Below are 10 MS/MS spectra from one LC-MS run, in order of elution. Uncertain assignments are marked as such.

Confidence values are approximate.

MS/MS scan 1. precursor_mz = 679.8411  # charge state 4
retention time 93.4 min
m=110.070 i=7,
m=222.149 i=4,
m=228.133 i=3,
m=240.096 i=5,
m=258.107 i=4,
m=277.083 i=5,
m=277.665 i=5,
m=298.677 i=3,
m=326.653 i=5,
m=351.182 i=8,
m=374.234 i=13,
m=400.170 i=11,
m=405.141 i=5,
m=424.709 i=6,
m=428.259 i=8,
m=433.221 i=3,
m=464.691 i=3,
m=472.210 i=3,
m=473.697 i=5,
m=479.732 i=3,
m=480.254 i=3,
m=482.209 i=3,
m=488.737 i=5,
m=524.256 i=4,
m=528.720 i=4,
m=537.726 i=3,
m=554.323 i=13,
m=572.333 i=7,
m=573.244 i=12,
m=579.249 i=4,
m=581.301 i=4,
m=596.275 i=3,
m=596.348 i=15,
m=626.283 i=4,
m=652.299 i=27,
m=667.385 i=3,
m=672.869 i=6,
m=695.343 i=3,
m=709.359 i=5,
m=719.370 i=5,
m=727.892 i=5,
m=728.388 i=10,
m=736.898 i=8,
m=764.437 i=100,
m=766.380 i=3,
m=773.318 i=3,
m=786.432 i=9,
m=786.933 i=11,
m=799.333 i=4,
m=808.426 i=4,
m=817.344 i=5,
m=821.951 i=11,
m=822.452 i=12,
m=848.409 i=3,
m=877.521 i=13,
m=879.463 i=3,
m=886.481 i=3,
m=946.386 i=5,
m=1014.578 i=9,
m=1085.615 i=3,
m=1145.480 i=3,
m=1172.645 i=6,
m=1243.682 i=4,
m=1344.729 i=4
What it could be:
  [TMTpro]-S[Phospho]PTM[Oxidation]EQAVQTASAHLPAPAPVGR - 99%
Measured neutral mass: 2715.335 Da
Labelled peaks: immonium H (110.070) | VQ internal (228.133) | EQ-18 internal (240.096) | EQ internal (258.107) | M[Oxidation]E internal (277.083) | y6^2 (298.677) | M[Oxidation]EQ internal (405.141) | y4 (428.259) | b1 (472.210) | b3-98 (572.333) | y6 (596.348) | b3-18 (652.299) | y7 (667.385) | y14^2 (672.869) | b4-98 (719.370) | y15-18^2 (727.892) | y15-17^2 (728.388) | y15^2 (736.898) | y8 (764.437) | y16^2 (786.432) | y16^2+i (786.933) | b4-18 (799.333) | b4 (817.344) | y17^2 (821.951) | y17^2+i (822.452) | b5-98 (848.409) | y9 (877.521) | b5 (946.386) | y10 (1014.578) | y11 (1085.615) | b7 (1145.480) | y12 (1172.645) | y13 (1243.682) | y14 (1344.729)

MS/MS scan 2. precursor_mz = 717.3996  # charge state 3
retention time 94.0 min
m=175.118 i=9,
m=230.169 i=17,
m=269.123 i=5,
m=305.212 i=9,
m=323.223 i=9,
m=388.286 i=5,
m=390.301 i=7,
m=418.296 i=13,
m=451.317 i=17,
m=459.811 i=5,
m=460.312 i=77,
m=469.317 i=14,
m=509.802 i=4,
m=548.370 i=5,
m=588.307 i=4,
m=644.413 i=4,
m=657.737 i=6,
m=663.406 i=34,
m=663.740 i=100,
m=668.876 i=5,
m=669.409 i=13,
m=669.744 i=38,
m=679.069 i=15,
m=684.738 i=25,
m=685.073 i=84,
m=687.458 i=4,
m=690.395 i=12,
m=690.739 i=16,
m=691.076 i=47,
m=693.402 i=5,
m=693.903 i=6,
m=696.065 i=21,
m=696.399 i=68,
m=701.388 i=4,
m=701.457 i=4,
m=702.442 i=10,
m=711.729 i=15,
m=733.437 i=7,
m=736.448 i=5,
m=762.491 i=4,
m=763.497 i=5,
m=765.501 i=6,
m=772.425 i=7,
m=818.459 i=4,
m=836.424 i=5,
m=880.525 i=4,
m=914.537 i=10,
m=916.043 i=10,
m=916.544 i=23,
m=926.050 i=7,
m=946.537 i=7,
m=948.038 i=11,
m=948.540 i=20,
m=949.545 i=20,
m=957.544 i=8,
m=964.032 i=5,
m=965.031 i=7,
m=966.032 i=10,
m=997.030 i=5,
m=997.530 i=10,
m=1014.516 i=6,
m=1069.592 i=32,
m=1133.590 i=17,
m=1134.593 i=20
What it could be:
  [TMTpro]-LK[TMTpro]S[Phospho]PSLAIM[Oxidation]STAAR - 55%
Measured neutral mass: 2149.177 Da
Labelled peaks: y1 (175.118) | cleaved tag (305.212) | a1 (390.301) | b1 (418.296) | b3-98^2 (460.312) | y6-64 (588.307) | b7-98^2 (644.413) | precursor-98^3 (684.738) | b7^2 (693.402) | b7^2+i (693.903) | precursor-64^3 (696.065) | y7-64 (701.388) | y8-64 (772.425) | y8 (836.424) | y11-64 (1069.592) | y11 (1133.590) | y11+i (1134.593)

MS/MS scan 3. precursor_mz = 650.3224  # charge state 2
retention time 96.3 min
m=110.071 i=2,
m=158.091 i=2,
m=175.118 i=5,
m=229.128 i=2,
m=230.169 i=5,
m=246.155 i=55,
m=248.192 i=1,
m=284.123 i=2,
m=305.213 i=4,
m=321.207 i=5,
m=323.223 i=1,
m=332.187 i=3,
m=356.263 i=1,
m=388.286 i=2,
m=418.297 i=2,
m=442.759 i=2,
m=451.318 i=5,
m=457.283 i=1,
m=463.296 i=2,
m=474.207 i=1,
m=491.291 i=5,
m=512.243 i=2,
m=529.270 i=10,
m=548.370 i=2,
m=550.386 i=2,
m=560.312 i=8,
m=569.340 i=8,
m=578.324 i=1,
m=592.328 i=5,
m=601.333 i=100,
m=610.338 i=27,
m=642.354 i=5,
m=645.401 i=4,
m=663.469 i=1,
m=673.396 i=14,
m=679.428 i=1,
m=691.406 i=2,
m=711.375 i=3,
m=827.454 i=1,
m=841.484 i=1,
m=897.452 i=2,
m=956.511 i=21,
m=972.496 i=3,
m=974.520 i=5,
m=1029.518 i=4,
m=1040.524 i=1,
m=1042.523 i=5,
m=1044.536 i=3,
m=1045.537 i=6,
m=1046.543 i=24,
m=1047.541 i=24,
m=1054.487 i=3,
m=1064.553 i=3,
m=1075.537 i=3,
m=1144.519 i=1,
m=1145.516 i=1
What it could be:
  [TMTpro]-WS[Phospho]IPADAR - 99%
Measured neutral mass: 1298.630 Da
Labelled peaks: y1-17 (158.091) | y1 (175.118) | y2-17 (229.128) | y2 (246.155) | PAD internal (284.123) | cleaved tag (305.213) | a1 (463.296) | b1 (491.291) | y5-17 (512.243) | y5 (529.270) | b2-98 (560.312) | precursor-98^2 (601.333) | y6 (642.354) | b3-98 (673.396) | y7-98 (711.375) | b5-98 (841.484) | b6-98 (956.511) | b6 (1054.487)

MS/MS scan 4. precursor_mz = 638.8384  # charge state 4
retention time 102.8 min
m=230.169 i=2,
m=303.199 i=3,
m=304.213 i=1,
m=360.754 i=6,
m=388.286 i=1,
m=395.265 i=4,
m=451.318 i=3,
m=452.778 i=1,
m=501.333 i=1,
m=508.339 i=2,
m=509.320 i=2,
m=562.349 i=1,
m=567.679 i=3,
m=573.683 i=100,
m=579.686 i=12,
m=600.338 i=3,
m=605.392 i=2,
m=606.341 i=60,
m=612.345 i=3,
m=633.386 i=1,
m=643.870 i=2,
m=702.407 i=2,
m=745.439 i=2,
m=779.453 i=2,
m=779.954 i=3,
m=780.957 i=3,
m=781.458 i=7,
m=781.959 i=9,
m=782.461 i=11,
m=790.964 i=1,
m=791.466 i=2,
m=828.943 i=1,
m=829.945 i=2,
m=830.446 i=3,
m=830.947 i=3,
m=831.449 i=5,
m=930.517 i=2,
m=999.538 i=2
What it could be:
  [TMTpro]-LT[Phospho]PTPTHM[Oxidation]PTILDEPGK[TMTpro] - 25%
  [TMTpro]-LTPT[Phospho]PTHM[Oxidation]PTILDEPGK[TMTpro] - 20%
Measured neutral mass: 2551.324 Da
Labelled peaks (top candidate): y3^2 (303.199) | y1 (451.318) | b2-98 (501.333) | y2 (508.339) | y3 (605.392) | y5-18 (831.449)

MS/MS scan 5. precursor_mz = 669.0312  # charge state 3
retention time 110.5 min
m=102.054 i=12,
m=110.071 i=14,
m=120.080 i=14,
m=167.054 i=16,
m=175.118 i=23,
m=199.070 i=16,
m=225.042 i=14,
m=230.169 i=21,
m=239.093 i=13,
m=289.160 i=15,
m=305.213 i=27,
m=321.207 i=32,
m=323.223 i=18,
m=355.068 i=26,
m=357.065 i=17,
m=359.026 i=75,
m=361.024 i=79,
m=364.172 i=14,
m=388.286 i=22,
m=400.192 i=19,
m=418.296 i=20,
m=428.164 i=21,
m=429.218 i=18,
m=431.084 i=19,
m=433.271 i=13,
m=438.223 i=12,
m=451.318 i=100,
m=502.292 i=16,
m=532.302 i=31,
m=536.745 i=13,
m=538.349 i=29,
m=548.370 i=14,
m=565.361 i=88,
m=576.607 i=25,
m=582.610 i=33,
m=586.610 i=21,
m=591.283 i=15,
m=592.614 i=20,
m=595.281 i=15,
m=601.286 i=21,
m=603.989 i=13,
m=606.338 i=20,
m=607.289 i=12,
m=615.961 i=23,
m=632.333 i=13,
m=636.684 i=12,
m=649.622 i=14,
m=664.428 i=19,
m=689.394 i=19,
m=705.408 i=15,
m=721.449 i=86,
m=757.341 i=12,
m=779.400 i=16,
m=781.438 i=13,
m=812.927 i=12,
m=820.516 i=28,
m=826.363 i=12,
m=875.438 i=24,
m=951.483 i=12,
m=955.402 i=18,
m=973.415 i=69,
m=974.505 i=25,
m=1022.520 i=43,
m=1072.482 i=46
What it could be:
  [TMTpro]-IDS[Phospho]GSEVIVGVNK[TMTpro] - 95%
Measured neutral mass: 2004.072 Da
Labelled peaks: immonium E (102.054) | cleaved tag (305.213) | b1 (418.296) | y1 (451.318) | y2 (565.361) | y3 (664.428) | y4 (721.449) | b4 (757.341) | y5 (820.516) | b5-18 (826.363) | b6-98 (875.438) | b6-18 (955.402) | b6 (973.415) | b7-98 (974.505) | b7 (1072.482)

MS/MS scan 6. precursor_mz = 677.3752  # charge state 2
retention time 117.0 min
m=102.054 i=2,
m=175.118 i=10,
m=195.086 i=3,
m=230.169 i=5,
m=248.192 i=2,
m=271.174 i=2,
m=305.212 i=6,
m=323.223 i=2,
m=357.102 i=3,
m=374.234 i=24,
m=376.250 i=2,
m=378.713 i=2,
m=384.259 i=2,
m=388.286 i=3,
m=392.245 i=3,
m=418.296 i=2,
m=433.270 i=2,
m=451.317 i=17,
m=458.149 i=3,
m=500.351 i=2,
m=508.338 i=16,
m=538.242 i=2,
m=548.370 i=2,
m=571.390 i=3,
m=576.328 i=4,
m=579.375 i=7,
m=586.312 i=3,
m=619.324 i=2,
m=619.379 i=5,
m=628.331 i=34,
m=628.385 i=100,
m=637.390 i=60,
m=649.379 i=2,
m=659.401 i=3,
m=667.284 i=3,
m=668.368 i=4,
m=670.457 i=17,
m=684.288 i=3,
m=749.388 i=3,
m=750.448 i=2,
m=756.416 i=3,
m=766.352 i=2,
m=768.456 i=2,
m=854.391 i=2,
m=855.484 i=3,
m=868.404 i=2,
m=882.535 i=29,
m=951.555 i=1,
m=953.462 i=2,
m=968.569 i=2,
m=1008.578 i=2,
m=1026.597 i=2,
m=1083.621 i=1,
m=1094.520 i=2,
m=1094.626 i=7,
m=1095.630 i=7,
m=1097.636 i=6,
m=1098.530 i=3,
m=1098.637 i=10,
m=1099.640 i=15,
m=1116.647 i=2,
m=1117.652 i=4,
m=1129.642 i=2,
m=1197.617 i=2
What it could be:
  [TMTpro]-S[Phospho]PDVAVLLR - 99%
Measured neutral mass: 1352.736 Da
Labelled peaks: y1 (175.118) | y2-17 (271.174) | cleaved tag (305.212) | y3-17 (384.259) | y4 (500.351) | y5 (571.390) | b3-98 (586.312) | precursor-98^2 (628.385) | precursor-18^2 (668.368) | y6 (670.457) | b3 (684.288) | b5-98 (756.416) | y7-17 (768.456) | b5 (854.391) | b6-98 (855.484) | y8 (882.535) | b6 (953.462) | b7-98 (968.569)

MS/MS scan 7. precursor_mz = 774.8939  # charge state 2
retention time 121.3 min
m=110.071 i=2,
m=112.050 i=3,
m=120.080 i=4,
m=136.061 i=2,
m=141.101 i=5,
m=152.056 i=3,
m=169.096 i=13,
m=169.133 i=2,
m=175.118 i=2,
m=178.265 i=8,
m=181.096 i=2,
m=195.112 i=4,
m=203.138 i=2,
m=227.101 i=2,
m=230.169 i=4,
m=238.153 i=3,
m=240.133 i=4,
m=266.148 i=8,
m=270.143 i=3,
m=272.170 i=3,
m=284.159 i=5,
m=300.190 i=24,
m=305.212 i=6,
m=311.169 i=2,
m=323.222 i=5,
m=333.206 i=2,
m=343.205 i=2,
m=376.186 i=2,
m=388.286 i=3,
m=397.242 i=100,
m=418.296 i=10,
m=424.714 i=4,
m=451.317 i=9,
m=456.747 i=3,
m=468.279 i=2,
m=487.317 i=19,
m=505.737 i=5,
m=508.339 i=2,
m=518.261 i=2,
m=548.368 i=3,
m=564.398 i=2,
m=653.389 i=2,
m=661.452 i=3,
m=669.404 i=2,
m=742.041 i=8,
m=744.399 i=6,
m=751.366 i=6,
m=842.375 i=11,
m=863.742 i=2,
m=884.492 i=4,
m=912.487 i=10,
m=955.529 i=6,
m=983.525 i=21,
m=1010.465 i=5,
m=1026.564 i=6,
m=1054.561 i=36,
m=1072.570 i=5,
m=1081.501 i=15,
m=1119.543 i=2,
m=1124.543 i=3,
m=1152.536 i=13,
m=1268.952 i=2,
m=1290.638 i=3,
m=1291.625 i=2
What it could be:
  [TMTpro]-LS[Phospho]PC[Carbamidomethyl]PAAAPPAL - 99%
Measured neutral mass: 1547.773 Da
Labelled peaks: PA-28 internal (141.101) | PA internal (169.096) | PP internal (195.112) | y2 (203.138) | PAA internal (240.133) | APP internal (266.148) | y3 (300.190) | cleaved tag (305.212) | PAAA internal (311.169) | y4 (397.242) | b1 (418.296) | y5 (468.279) | b2-98 (487.317) | b4-98 (744.399) | b4 (842.375) | b6-98 (912.487) | b7-98 (983.525) | b6 (1010.465) | b8-98 (1054.561) | b7 (1081.501) | a8 (1124.543) | b8 (1152.536)

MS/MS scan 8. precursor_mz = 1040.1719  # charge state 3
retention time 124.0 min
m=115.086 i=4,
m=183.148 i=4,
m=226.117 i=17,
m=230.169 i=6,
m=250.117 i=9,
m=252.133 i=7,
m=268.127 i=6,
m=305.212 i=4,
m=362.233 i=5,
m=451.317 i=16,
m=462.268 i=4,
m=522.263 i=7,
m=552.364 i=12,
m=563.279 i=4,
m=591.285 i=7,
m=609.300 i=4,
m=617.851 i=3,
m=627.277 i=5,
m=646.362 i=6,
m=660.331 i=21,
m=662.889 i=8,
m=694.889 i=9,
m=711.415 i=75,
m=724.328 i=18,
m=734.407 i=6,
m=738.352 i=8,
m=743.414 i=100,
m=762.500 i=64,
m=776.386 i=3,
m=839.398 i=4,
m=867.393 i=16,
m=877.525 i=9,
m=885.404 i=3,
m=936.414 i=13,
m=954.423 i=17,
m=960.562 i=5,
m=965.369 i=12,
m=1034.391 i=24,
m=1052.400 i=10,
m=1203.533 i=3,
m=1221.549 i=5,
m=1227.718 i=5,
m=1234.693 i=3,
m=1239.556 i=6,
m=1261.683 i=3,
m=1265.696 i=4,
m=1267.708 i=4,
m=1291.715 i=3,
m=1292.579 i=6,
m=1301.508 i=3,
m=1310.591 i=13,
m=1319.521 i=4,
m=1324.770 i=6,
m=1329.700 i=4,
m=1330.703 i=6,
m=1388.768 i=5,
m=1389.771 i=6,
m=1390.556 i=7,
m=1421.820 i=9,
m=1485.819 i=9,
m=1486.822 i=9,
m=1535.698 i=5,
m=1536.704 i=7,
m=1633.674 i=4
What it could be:
  [TMTpro]-GC[Carbamidomethyl]S[Phospho]FESPSTAPQPPGPLM[Oxidation]DPLTK[TMTpro] - 90%
Measured neutral mass: 3117.494 Da
Labelled peaks: PQ internal (226.117) | PPG internal (252.133) | cleaved tag (305.212) | b1 (362.233) | y1 (451.317) | PPGPL internal (462.268) | b2 (522.263) | y2 (552.364) | b3-98 (591.285) | PPGPLM[Oxidation] internal (609.300) | y8^2 (617.851) | PGPLM[Oxidation]D internal (627.277) | y9^2 (646.362) | y10-64^2 (662.889) | y10^2 (694.889) | y11-64^2 (711.415) | y11-18^2 (734.407) | b4-98 (738.352) | y11^2 (743.414) | y4 (762.500) | b5-98 (867.393) | y5 (877.525) | b6-98 (954.423) | y6-64 (960.562) | b5 (965.369) | b6-18 (1034.391) | b6 (1052.400) | y9-64 (1227.718) | y8 (1234.693) | b9-98 (1239.556) | y9 (1291.715) | b10-98 (1310.591) | b9-18 (1319.521) | y10-64 (1324.770) | y10 (1388.768) | y10+i (1389.771) | b10-18 (1390.556) | y11-64 (1421.820) | y11 (1485.819) | y11+i (1486.822) | b12-98 (1535.698) | b12-98+i (1536.704) | b12 (1633.674)

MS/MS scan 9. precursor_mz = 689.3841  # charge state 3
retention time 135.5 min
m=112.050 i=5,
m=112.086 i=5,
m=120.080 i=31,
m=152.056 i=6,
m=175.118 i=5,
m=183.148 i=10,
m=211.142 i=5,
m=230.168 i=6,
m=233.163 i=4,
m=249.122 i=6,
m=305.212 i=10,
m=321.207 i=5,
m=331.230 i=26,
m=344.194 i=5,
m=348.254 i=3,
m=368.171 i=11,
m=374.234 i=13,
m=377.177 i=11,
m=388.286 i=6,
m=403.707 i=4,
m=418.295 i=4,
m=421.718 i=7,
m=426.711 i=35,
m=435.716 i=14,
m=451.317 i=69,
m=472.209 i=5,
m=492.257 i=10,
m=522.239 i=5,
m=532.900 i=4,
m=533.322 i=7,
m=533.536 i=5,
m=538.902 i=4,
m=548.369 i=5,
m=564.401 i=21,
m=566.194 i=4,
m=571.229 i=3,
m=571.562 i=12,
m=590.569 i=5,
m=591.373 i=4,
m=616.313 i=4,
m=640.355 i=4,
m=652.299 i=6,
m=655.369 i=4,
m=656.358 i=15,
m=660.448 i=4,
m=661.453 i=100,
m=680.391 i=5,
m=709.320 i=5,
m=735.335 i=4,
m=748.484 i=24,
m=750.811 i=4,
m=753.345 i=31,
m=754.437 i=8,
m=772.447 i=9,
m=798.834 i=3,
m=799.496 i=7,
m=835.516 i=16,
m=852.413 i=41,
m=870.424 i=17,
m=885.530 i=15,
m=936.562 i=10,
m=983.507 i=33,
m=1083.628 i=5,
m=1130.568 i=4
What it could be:
  [TMTpro]-S[Phospho]PTTVLFTSSPIK[TMTpro] - 99%
Measured neutral mass: 2065.130 Da
Labelled peaks: immonium F (120.080) | PI-28 internal (183.148) | PI internal (211.142) | FT internal (249.122) | cleaved tag (305.212) | y3^2 (331.230) | y1 (451.317) | b1 (472.209) | y2 (564.401) | b3-18 (652.299) | y3 (661.453) | y4 (748.484) | b4-18 (753.345) | b5-98 (772.447) | y5 (835.516) | b5-18 (852.413) | b5 (870.424) | b6-98 (885.530) | y6 (936.562) | b6 (983.507) | y7 (1083.628) | b7 (1130.568)

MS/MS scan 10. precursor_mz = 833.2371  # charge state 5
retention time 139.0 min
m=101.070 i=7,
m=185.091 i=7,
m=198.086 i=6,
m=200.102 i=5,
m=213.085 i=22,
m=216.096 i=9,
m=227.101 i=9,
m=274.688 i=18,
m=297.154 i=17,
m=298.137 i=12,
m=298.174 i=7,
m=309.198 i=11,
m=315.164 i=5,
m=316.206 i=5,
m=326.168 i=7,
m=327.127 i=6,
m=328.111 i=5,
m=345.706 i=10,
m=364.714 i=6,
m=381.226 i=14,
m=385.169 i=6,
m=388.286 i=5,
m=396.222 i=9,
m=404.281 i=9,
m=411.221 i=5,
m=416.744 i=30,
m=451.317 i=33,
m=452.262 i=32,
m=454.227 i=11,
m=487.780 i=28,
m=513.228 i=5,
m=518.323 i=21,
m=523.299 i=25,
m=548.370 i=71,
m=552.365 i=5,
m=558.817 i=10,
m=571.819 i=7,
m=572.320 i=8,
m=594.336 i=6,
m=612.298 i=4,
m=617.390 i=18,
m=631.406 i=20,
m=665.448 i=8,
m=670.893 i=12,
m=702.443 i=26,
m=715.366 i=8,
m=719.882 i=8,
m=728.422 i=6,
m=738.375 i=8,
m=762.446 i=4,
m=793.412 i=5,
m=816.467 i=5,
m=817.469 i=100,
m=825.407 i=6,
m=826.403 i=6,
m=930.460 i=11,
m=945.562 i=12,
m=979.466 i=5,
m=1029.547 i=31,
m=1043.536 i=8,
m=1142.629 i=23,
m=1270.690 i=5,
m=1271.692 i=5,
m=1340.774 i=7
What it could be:
  [TMTpro]-VNIADPDIQSEVSVQSPEAIAQQPAQVLSQS[Phospho]PK[TMTpro] - 90%
Measured neutral mass: 4161.149 Da
Labelled peaks: immonium Q (101.070) | SP internal (185.091) | QS-18 internal (198.086) | AQ internal (200.102) | DP internal (213.085) | QS internal (216.096) | PE internal (227.101) | y2^2 (274.688) | QPA internal (297.154) | PEA internal (298.137) | y3-98^2 (309.198) | SVQ internal (315.164) | PDI internal (326.168) | DPD internal (328.111) | SPEA internal (385.169) | PAQV internal (396.222) | b1 (404.281) | PEAI internal (411.221) | y5-98^2 (416.744) | y1 (451.317) | PDIQ internal (454.227) | b2 (518.323) | y2 (548.370) | y3-98 (617.390) | b3 (631.406) | y10-98^2 (670.893) | b4 (702.443) | y3 (715.366) | y10^2 (719.882) | b5 (817.469) | y4-18 (825.407) | y4-17 (826.403) | y5 (930.460) | y6-98 (945.562) | b7 (1029.547) | y6 (1043.536) | b8 (1142.629) | b9 (1270.690) | b9+i (1271.692) | y10-98 (1340.774)

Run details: Conditions of this sample: fraction: 1. Proteolysis was carried out with trypsin. Peptides were fragmented with HCD.